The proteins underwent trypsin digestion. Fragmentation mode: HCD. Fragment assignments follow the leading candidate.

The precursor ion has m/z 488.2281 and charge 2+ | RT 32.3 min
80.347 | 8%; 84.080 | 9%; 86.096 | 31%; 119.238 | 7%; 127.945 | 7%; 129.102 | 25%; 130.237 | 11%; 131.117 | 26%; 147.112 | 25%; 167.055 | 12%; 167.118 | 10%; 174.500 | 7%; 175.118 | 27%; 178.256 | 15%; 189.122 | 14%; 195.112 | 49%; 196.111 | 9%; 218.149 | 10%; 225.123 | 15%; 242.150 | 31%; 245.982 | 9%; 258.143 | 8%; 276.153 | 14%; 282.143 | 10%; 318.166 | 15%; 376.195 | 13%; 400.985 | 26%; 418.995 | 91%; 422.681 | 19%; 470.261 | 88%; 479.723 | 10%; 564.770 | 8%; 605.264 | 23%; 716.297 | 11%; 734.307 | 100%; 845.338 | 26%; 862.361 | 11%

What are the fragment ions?
* 175.118 = y1+ +R
* 376.195 = y3+ +SN
* 605.264 = y5+ +ND
* 734.307 = y6+ +E
* 862.361 = y7+ +Q
* 242.150 = b2+ +LQ
* 716.297 = y6-H2O+
* 845.338 = y7-NH3+
* 422.681 = y7-H2O++
* 225.123 = b2-NH3+
* 86.096 = Imm-L/I

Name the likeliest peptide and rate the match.
LQENDSNR
ID confidence: 0.99

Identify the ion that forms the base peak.
The ion y6+ gives the peak at m/z 734.307; it corresponds to the last 6 residues (ENDSNR), charge 1+.

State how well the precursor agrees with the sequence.
By calculation the m/z is 488.2281, which means an error of -0.1 ppm.

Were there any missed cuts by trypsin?
Zero missed sites.

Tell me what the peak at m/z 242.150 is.
m/z 242.150 represents b2+, namely the first 2 residues (LQ), charge 1+.